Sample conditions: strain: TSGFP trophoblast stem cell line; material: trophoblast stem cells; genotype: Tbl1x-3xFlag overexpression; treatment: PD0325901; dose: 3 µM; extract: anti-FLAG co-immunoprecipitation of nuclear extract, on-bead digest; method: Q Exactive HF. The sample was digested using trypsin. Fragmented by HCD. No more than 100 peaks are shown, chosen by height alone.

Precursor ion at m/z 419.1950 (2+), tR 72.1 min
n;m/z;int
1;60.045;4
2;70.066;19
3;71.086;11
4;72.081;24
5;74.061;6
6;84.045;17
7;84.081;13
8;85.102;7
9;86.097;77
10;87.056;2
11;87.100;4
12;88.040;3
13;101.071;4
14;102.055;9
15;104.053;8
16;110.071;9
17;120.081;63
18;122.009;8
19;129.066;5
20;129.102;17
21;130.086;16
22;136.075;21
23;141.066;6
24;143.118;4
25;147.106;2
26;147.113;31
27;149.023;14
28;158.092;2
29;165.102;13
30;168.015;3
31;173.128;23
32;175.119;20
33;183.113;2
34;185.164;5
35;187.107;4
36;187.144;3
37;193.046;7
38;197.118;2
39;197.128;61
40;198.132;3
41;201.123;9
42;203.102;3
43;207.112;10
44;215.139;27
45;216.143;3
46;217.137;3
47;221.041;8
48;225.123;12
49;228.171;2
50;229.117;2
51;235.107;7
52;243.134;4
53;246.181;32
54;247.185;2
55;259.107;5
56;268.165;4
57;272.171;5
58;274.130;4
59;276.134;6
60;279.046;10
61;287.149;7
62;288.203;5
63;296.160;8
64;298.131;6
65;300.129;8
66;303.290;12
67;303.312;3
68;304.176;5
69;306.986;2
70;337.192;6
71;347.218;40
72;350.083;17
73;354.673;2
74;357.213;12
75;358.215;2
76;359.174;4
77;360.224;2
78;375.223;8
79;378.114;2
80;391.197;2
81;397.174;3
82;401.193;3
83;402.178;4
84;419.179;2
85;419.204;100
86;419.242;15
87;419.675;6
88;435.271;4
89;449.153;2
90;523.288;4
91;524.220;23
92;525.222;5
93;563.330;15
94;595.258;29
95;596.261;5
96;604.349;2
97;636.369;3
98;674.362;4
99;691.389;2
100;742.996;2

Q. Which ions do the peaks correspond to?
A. 72.081 immonium V; 84.045 immonium E-H2O; 84.081 immonium K-NH3; 86.097 immonium L/I; 87.100 immonium L/I M+1; 102.055 a1; 129.102 y1-H2O; 130.086 y1-NH3; 147.113 y1; 215.139 a2; 216.143 a2 M+1; 225.123 b2-H2O; 228.171 y2-H2O; 243.134 b2; 246.181 y2; 247.185 y2 M+1; 296.160 b3-H2O; 298.131 y5²⁺; 350.083 int AC[Methylthio]E; 354.673 y6²⁺; 357.213 y3-H2O; 358.215 y3-H2O M+1; 375.223 y3; 378.114 int C[Methylthio]EV; 449.153 int AC[Methylthio]EV; 524.220 y4; 525.222 y4 M+1; 595.258 y5; 596.261 y5 M+1

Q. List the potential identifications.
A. ELAC[Methylthio]EVK
Estimated probability: 0.99

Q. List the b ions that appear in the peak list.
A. b2.